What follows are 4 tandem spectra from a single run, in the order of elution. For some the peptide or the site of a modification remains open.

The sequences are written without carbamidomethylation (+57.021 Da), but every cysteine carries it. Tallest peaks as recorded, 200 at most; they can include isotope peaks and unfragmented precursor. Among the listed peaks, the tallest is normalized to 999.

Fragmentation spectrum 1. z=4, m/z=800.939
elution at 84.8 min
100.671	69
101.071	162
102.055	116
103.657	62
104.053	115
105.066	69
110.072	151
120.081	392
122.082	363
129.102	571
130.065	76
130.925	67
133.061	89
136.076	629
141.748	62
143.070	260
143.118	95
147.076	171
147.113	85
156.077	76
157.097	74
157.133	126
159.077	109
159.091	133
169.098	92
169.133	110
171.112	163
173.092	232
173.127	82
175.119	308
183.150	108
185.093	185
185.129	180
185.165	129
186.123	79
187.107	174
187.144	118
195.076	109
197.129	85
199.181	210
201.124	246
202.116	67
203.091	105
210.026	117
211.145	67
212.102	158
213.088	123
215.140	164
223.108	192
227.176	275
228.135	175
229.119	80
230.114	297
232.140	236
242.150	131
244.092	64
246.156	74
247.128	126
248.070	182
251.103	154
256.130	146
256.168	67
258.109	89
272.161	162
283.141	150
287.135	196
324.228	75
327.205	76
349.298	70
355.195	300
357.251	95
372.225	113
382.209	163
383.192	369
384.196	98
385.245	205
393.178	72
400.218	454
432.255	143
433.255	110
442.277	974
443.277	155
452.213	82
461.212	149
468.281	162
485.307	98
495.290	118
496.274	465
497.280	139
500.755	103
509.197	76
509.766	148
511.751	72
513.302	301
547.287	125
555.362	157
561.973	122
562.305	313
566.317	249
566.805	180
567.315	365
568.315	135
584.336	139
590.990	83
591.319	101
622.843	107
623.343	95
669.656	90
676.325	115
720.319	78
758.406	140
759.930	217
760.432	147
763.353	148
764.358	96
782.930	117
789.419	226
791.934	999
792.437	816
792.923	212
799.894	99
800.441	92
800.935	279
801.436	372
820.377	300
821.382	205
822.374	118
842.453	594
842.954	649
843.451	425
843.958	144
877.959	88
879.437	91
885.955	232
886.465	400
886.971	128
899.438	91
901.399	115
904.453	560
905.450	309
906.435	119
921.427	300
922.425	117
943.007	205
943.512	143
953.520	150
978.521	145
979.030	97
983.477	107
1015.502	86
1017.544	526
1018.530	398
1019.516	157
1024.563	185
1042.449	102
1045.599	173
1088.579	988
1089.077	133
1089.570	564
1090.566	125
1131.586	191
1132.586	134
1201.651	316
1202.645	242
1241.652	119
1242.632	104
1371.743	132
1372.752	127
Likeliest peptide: SYVEKPNSIILAISPAN[Deamidated]QDIATSDAIKLAR picked at isotope +1
Confidence in the match: 50%
Alternatives: SYVEKPNSIILAISPANQDIATSDAIKLAR picked at isotope +2 - 15%; SYVEKPNSIILAISPANQ[Deamidated]DIATSDAIKLAR picked at isotope +1 - 15%
Precursor neutral mass: 3199.727 Da (M+1 peak)
Peak identities for the first candidate: 101.071 (Q immonium); 102.055 (E immonium); 136.076 (Y immonium); 175.119 (y1); 223.108 (a2); 246.156 (y2); 251.103 (b2); 461.212 (b4-H2O); 500.755 (b9-H2O^2); 509.766 (b9^2); 562.305 (y16^3); 566.317 (b10^2); 591.319 (y17^3); 622.843 (b11^2); 623.343 (b11^2 isotope); 842.453 (b16^2); 842.954 (b16^2 isotope); 843.451 (b16^2 2nd isotope); 843.958 (b16^2 3rd isotope); 877.959 (y17-NH3^2); 886.465 (y17^2); 886.971 (y17^2 isotope); 943.007 (y18^2); 943.512 (y18^2 isotope); 978.521 (y19^2); 979.030 (y19^2 isotope); 1018.530 (b9); 1045.599 (y10); 1131.586 (b10); 1132.586 (b10 isotope)

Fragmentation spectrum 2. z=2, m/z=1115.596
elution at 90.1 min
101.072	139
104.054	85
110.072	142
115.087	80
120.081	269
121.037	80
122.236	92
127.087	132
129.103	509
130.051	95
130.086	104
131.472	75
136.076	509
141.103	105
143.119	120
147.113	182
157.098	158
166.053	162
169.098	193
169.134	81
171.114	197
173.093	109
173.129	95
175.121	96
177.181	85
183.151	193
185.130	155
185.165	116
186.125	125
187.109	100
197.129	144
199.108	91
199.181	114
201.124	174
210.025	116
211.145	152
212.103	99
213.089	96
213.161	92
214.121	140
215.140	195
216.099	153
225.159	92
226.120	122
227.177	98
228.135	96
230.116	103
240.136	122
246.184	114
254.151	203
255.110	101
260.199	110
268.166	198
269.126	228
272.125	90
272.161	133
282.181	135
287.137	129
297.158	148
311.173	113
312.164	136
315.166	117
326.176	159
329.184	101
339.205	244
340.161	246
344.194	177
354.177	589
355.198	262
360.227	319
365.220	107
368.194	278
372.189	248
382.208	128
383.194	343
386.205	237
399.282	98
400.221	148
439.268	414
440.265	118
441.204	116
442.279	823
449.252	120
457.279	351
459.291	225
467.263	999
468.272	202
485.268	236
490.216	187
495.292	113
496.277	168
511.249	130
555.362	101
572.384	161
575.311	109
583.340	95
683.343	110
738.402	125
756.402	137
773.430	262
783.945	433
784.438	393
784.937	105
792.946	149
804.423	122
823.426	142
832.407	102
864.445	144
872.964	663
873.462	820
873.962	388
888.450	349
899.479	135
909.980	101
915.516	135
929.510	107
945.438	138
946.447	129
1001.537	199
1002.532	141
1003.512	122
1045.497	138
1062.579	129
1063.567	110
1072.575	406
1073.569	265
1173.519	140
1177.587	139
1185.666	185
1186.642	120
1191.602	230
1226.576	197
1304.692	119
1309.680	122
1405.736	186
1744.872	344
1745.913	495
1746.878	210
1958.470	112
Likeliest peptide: GVGGTIPGNATLEFDVELVNVK picked at isotope +1
Confidence in the match: 75%
Alternatives: GVGGTIPGN[Deamidated]ATLEFDVELVNVK - 20%
Precursor neutral mass: 2229.177 Da (M+1 peak)
Peak identities for the first candidate: 120.081 (F immonium); 129.103 (a2); 130.086 (y1-NH3); 147.113 (y1); 157.098 (b2); 186.125 (a3); 214.121 (b3); 216.099 (internal-GGT); 246.184 (y2); 254.151 (internal-GTI-H2O); 268.166 (internal-IPG); 269.126 (internal-PGN); 272.161 (internal-GTI); 287.137 (internal-NAT); 315.166 (internal-VGGT); 329.184 (internal-GGTI); 340.161 (internal-PGNA); 344.194 (a5); 354.177 (b5-H2O); 360.227 (y3); 372.189 (b5); 382.208 (internal-IPGN); 400.221 (internal-NATL); 457.279 (a6); 459.291 (y4); 467.263 (b6-H2O); 485.268 (b6); 555.362 (y5-NH3); 572.384 (y5); 864.445 (y16-NH3^2); 872.964 (y16^2); 873.462 (y16^2 isotope); 873.962 (y16^2 2nd isotope); 915.516 (y8); 929.510 (y17^2); 1062.579 (y9); 1304.692 (y11); 1405.736 (y12)

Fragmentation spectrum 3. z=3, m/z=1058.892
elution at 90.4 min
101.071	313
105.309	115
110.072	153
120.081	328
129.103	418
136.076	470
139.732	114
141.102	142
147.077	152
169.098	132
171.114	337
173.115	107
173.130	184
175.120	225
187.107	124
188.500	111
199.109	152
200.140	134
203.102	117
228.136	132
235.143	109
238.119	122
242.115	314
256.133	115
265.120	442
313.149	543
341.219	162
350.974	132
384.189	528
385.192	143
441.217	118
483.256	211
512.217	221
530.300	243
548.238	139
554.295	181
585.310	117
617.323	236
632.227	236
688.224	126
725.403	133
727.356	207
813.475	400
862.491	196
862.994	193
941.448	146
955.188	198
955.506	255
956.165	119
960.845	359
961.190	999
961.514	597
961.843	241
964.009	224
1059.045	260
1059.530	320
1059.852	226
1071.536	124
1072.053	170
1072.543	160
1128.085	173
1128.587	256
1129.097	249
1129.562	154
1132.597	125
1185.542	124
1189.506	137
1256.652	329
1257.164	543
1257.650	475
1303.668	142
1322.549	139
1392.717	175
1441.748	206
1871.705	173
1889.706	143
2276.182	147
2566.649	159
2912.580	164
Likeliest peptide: EYPTGLGSLLTDSDVRVLGSGPEIVSPGQTK picked at isotope +2
Confidence in the match: 90%
Matched intensity: 26%
Bond coverage: 9 of 30
Protein: ZZ-type domain-containing protein (AXG93_1962s1510, A0A176WEE7)
Location: 543-573
Taxon: Marchantia polymorpha
Precursor neutral mass: 3173.654 Da (M+2 peak)
Peak identities: 101.071 (Q immonium); 129.103 (y1-H2O); 136.076 (Y immonium); 265.120 (a2); 530.300 (y5); 548.238 (b5); 617.323 (y6); 862.491 (y17^2); 862.994 (y17^2 isotope); 960.845 (y29^3); 1071.536 (y21^2); 1128.085 (y22^2); 1128.587 (y22^2 isotope); 1129.097 (y22^2 2nd isotope); 1132.597 (b11); 1256.652 (y13); 1257.650 (y13 isotope)

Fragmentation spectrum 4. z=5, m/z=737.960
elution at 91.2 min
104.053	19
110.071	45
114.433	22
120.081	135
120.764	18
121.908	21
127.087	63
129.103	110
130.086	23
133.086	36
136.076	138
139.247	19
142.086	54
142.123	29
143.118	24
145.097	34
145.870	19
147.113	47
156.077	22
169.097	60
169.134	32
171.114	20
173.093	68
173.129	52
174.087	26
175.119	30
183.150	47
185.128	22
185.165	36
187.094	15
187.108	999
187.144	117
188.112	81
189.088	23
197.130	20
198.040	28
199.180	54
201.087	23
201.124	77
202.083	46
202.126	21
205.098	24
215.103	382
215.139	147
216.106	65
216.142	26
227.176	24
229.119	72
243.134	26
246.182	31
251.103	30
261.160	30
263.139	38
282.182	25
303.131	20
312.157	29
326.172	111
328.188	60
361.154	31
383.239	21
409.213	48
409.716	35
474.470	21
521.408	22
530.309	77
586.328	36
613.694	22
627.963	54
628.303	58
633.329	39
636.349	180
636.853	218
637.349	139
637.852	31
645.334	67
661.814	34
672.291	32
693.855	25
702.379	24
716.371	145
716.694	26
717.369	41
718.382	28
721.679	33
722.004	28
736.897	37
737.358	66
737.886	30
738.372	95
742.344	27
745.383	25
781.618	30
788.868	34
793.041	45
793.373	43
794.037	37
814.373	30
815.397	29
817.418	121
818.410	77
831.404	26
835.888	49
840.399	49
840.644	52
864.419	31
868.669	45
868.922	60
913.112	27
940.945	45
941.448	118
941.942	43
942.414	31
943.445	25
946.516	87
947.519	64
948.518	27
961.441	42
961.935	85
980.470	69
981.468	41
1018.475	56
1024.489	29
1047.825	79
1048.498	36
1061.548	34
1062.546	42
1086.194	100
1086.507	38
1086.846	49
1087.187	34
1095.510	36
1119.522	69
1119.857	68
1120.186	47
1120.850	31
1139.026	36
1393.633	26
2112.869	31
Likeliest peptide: DVITDSCLIKEFDLLSMKHEDVDYTADFHVK picked at isotope +2
Confidence in the match: 90%
Matched intensity: 40%
Bond coverage: 13 of 30
Precursor neutral mass: 3684.764 Da (M+2 peak)
Peak identities: 104.053 (M immonium); 110.071 (H immonium); 120.081 (F immonium); 129.103 (y1-H2O); 130.086 (y1-NH3); 136.076 (Y immonium); 147.113 (y1); 187.108 (a2); 188.112 (a2 isotope); 215.103 (b2); 216.106 (b2 isotope); 246.182 (y2); 328.188 (b3); 361.154 (internal-SCL); 383.239 (y3); 409.213 (y7^2); 409.716 (y7^2 isotope); 530.309 (y4); 645.334 (y5); 716.371 (y6); 716.694 (y18^3); 717.369 (y6 isotope); 817.418 (y7); 961.441 (y16^2); 961.935 (y16^2 isotope); 980.470 (y8); 981.468 (y8 isotope); 1095.510 (y9); 1119.522 (y28^3); 1119.857 (y28^3 isotope); 1120.186 (y28^3 2nd isotope)

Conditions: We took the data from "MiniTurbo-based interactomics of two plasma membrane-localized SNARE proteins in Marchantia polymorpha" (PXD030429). The sample analysed here came from Marchantia polymorpha. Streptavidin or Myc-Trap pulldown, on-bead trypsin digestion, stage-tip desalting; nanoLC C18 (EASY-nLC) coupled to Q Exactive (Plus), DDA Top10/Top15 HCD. Protein digestion was performed with trypsin. Spectra were acquired by HCD fragmentation; the instrument was Q Exactive.